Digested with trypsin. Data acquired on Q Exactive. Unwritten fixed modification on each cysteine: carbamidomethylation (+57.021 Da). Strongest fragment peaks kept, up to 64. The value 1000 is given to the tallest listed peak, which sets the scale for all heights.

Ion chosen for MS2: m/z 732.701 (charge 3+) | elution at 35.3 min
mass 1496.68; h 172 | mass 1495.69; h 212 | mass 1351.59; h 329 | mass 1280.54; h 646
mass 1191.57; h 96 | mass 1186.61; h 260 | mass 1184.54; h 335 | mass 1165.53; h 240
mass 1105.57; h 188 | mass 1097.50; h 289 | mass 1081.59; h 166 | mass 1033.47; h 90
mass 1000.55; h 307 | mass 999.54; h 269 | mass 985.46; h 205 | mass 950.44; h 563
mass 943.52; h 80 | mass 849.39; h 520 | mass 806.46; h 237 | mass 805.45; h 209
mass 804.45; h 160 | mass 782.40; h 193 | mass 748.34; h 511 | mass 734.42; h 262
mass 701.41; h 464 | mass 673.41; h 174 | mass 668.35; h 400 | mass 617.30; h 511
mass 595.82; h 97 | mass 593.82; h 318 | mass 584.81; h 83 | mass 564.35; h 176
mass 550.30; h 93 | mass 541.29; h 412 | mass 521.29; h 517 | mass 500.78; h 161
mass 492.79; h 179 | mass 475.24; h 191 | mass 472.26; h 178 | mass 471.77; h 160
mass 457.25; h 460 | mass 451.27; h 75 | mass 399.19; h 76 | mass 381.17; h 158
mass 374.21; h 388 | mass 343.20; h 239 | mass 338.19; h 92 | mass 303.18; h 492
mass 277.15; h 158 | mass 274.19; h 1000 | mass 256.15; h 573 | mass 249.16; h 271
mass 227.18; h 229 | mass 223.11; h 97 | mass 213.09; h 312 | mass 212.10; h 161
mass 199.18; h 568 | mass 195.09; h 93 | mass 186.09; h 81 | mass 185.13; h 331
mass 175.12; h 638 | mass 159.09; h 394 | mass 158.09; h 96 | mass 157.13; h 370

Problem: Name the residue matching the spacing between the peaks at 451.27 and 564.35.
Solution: Gap: 113.08 | Match: leucine or isoleucine (L/I) | Residue mass: 113.08

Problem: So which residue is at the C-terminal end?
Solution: It is arginine (R).

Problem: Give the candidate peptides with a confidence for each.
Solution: LLSHLHPDVSFTTMNNDVR, probability 99%

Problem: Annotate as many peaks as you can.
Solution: 158.09 -> y1-NH3; 175.12 -> y1; 199.18 -> a2; 213.09 -> int. PD; 227.18 -> b2; 274.19 -> y2; 338.19 -> int. LSH; 399.19 -> int. PDVS; 451.27 -> b4; 457.25 -> b8^2; 475.24 -> int. SHLH; 541.29 -> b10-H2O^2; 550.30 -> b10^2; 564.35 -> b5; 617.30 -> y5; 673.41 -> a6; 701.41 -> b6; 748.34 -> y6; 849.39 -> y7; 950.44 -> y8; 985.46 -> y17^2; 1081.59 -> b10-H2O; 1097.50 -> y9; 1184.54 -> y10; 1495.69 -> y13

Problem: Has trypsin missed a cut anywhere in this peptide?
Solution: None.

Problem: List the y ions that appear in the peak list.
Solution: y1, y2, y5, y6, y7, y8, y9, y10, y13 and y17.